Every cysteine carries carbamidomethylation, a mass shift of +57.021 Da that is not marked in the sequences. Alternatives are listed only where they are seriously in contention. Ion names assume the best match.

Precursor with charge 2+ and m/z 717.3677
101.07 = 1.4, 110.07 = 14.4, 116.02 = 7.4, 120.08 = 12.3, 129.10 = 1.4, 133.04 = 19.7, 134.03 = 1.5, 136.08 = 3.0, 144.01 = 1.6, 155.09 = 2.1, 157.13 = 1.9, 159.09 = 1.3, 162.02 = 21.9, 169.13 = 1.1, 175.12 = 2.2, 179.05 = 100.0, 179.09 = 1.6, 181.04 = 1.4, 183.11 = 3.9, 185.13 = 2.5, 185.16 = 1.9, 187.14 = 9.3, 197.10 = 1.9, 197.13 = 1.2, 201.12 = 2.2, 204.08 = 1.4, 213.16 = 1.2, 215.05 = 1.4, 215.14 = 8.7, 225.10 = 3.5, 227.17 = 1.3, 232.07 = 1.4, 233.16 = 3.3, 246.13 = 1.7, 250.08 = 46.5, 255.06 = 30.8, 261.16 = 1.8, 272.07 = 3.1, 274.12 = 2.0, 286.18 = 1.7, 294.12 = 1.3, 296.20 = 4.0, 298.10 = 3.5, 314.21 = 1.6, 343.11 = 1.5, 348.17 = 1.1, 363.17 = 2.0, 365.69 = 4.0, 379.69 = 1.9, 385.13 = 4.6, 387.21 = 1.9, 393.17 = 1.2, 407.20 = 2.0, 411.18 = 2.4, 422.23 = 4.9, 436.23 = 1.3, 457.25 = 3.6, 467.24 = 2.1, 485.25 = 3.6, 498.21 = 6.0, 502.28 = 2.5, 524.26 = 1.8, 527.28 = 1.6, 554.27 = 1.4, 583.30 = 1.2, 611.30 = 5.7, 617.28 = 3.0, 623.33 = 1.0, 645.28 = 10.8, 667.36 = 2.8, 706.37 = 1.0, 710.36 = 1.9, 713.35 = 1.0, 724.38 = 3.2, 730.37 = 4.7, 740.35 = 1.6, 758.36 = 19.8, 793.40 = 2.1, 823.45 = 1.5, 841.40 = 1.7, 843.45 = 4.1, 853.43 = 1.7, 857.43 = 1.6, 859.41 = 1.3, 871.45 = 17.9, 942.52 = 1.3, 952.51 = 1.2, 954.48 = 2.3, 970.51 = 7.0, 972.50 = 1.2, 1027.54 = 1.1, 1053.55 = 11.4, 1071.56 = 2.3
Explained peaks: imm. H 110.07, imm. F 120.08, imm. C(cam) 133.04, int LA-CO 157.13, y1 179.05, int LS-H2O 183.11, int LA 185.13, int LV-CO 185.16, int TL-CO 187.14, int SH-CO 197.10, int TL-H2O 197.13, int LS 201.12, int LV 213.16, int TL 215.14, int SH 225.10, int LL 227.17, y2-H2O 232.07, a2 233.16, int CL-CO 246.13, y2 250.08, b2 261.16, int CL 274.12, int TLA 286.18, int LVT-H2O 296.20, int HC 298.10, int LVT 314.21, y3 363.17, b6++ 379.69, int SHC 385.13, int CLL 387.21, int HCL 411.18, b7++ 436.23, a4 457.25, b4-H2O 467.24, b4 485.25, int LSHC 498.21, int HCLL 524.26, b9-H2O++ 527.28, a5 617.28, b5 645.28, a6 730.37, b6-H2O 740.35, b6 758.36, a7 843.45, b7-H2O 853.43, b7 871.45, a8 942.52, b8-H2O 952.51, b8 970.51, b9-H2O 1053.55, b9 1071.56
Match: FLSHCLLVTLAC
Match probability: 99%
PTMs: only the fixed ones
Elemental formula: C64H104N16O17S2
Bonds covered: 9 of 11
Measured neutral mass: 1432.721 Da
Order not fixed by the main ion series: F1-L2, S3-H4

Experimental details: The sample comes from Rattus norvegicus. The proteins were cleaved with trypsin.